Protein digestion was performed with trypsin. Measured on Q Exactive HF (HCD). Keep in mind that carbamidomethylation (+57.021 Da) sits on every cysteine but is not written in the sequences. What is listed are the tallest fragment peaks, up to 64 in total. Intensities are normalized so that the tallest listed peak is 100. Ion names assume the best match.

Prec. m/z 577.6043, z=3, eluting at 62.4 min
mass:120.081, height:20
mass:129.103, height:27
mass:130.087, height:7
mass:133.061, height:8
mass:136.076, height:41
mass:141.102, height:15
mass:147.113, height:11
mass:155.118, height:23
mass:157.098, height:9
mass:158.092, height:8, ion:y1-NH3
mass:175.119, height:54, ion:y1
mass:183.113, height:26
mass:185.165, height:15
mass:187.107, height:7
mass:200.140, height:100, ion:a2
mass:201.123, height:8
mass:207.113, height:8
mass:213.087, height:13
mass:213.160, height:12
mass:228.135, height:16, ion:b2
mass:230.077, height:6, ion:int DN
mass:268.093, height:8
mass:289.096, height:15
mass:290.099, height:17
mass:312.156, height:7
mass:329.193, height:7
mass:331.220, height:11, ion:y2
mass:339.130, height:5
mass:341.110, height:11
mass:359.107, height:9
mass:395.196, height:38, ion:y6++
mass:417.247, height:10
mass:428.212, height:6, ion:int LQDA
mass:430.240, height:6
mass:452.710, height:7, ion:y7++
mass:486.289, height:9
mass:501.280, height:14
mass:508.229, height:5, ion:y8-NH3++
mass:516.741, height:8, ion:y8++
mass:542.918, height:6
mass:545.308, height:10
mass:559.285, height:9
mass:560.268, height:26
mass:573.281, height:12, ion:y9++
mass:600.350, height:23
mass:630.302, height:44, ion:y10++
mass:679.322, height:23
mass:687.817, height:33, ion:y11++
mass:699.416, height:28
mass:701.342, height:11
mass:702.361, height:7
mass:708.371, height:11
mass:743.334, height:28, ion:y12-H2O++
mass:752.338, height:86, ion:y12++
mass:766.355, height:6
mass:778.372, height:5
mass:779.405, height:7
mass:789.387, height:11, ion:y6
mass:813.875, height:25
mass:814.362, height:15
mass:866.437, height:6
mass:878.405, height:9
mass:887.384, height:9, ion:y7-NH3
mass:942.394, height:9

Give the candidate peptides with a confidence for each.
NIEDNLQDAEEERR
Match confidence: 99%
Close rivals: nothing close

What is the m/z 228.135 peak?
Ion b2 is the peak at m/z 228.135: the first 2 residues (NI), charge 1+.